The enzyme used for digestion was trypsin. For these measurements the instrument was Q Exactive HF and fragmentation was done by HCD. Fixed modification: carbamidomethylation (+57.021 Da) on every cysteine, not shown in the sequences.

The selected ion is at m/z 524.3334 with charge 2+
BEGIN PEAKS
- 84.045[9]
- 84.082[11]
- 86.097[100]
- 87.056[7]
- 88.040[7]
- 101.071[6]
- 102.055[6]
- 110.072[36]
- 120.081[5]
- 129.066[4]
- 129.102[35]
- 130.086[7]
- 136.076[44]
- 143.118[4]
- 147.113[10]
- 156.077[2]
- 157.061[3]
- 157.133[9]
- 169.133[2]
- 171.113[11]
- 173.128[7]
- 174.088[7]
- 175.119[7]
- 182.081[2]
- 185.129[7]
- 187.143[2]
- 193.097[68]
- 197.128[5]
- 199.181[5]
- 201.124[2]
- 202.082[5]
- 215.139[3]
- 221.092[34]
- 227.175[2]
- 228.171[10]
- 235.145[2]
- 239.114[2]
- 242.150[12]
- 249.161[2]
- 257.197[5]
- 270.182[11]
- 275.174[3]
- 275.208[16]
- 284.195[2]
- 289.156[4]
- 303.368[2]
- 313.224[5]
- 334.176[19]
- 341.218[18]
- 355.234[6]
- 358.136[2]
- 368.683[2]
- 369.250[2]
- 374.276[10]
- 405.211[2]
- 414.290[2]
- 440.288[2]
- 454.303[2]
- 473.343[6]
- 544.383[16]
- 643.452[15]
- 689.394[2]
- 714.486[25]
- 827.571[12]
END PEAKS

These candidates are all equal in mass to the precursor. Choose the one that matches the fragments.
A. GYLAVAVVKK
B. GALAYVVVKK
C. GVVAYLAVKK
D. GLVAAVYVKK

Option A: GYLAVAVVKK. Match counts for b and y ions: 12 for A, 6 for B, 3 for C and 6 for D.

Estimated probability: 0.99
Labelled peaks: 84.082 = Imm-K-NH3, 86.097 = Imm-L/I, 129.102 = y1-H2O, 130.086 = y1-NH3, 136.076 = Imm-Y, 143.118 = internal AV-CO, 147.113 = y1, 157.133 = internal LA-CO, 171.113 = internal AV, 185.129 = internal LA, 193.097 = a2, 221.092 = b2, 228.171 = internal VK, 242.150 = internal AVA, 257.197 = y2-H2O, 270.182 = internal VAV, 275.208 = y2, 284.195 = internal LAV, 334.176 = b3, 341.218 = internal AVAV, 355.234 = internal LAVA, 369.250 = internal VAVV, 374.276 = y3, 405.211 = b4, 414.290 = y8 2+, 473.343 = y4, 544.383 = y5, 643.452 = y6, 714.486 = y7, 827.571 = y8